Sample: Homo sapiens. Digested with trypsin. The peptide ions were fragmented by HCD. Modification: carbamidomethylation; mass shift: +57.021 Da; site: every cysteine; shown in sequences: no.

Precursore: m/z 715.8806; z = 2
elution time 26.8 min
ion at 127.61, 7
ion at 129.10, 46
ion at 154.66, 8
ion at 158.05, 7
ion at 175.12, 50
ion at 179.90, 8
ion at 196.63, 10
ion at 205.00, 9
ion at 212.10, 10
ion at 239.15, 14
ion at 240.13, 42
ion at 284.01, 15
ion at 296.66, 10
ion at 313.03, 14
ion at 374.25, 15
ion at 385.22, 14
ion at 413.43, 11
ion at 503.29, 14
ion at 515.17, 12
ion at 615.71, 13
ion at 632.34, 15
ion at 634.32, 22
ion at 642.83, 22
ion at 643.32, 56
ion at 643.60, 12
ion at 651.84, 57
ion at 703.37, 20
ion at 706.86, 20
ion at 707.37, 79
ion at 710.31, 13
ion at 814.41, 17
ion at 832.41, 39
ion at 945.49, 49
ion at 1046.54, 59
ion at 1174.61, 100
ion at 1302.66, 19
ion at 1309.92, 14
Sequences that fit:
* KQQTLEAEEAKR | 0.99
Modifications: none
Elemental formula: C59H103N19O22
Calculated mass: 1429.7525 Da
Precursor error: -4.1 ppm
Backbone bonds with an ion: 10 of 11
Source protein: Drebrin (DBN1, Q16643)
Position in protein: 238-249
Precursor neutral mass: 1429.747 Da
Residues whose order the peaks leave open: A10-K11
Peak identities:
ion at 127.61, 7 n/a
ion at 129.10, 46 n/a
ion at 154.66, 8 n/a
ion at 158.05, 7 n/a
ion at 175.12, 50 y_1
ion at 179.90, 8 n/a
ion at 196.63, 10 n/a
ion at 205.00, 9 n/a
ion at 212.10, 10 n/a
ion at 239.15, 14 b_2-H2O
ion at 240.13, 42 b_2-NH3
ion at 284.01, 15 n/a
ion at 296.66, 10 n/a
ion at 313.03, 14 n/a
ion at 374.25, 15 y_3
ion at 385.22, 14 b_3
ion at 413.43, 11 n/a
ion at 503.29, 14 y_4
ion at 515.17, 12 n/a
ion at 615.71, 13 n/a
ion at 632.34, 15 y_5
ion at 634.32, 22 n/a
ion at 642.83, 22 y_11-H2O 2+
ion at 643.32, 56 y_11-NH3 2+
ion at 643.60, 12 n/a
ion at 651.84, 57 y_11 2+
ion at 703.37, 20 y_6
ion at 706.86, 20 n/a
ion at 707.37, 79 prec-NH3 2+
ion at 710.31, 13 n/a
ion at 814.41, 17 y_7-H2O
ion at 832.41, 39 y_7
ion at 945.49, 49 y_8
ion at 1046.54, 59 y_9
ion at 1174.61, 100 y_10
ion at 1302.66, 19 y_11
ion at 1309.92, 14 n/a